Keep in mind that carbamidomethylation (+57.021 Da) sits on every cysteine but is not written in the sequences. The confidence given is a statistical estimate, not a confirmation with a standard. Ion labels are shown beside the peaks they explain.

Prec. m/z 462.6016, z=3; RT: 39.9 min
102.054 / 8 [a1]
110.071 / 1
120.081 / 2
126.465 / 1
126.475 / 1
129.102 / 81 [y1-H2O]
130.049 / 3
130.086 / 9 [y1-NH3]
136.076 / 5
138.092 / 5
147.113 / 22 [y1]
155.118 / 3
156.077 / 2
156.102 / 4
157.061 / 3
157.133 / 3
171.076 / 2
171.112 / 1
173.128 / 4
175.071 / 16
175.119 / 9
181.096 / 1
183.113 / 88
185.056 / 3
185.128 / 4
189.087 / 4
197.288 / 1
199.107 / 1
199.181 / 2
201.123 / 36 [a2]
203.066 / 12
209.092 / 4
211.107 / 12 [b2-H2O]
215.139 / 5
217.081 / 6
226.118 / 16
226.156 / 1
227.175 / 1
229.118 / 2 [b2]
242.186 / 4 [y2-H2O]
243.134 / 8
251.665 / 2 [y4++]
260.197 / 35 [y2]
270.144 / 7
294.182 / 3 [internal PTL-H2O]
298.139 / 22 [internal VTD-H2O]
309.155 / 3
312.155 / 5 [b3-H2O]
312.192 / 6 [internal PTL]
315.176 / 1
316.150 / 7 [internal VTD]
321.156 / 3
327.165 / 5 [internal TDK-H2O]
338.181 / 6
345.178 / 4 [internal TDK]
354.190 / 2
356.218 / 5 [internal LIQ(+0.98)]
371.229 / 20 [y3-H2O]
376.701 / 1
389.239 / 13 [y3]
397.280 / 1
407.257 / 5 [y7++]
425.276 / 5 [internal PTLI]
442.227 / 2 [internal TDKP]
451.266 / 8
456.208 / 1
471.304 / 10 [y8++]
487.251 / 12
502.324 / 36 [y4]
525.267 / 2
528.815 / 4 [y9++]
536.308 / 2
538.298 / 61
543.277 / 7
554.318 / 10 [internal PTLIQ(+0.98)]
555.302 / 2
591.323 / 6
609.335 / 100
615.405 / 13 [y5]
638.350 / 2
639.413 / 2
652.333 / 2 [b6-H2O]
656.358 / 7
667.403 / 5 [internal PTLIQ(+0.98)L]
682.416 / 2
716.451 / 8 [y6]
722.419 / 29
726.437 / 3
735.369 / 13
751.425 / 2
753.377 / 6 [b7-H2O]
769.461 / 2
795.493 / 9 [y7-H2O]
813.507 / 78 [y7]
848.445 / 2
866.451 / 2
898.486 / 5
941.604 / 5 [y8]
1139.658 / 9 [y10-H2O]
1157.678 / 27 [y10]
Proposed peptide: EVTDKPTLIQ(+0.98)LK (99%)
Modifications: deamidation on Q10 | Calculated mass: 1384.7813 Da | Precursor error: +1.2 ppm | Intensity explained: 51% | Cleavages seen: 10 of 11 | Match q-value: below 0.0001 | From protein: Transketolase (SMACR_04018, A0A8S8ZPE7) | Position in protein: 238-249 | Taxon: Sordaria macrospora | Observed mass: 1384.783 Da | Residues the ladder does not order: E1-V2

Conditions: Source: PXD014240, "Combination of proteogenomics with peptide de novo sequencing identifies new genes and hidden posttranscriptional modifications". Sample from Sordaria macrospora. Conditions of this sample: strain: R19027 (wild type); genotype: wild type; genome: PRJNA391581; material: mycelium; time: 7 days; medium: BMM liquid medium; method: trypsin digestion, pH 8. enzyme=trypsin.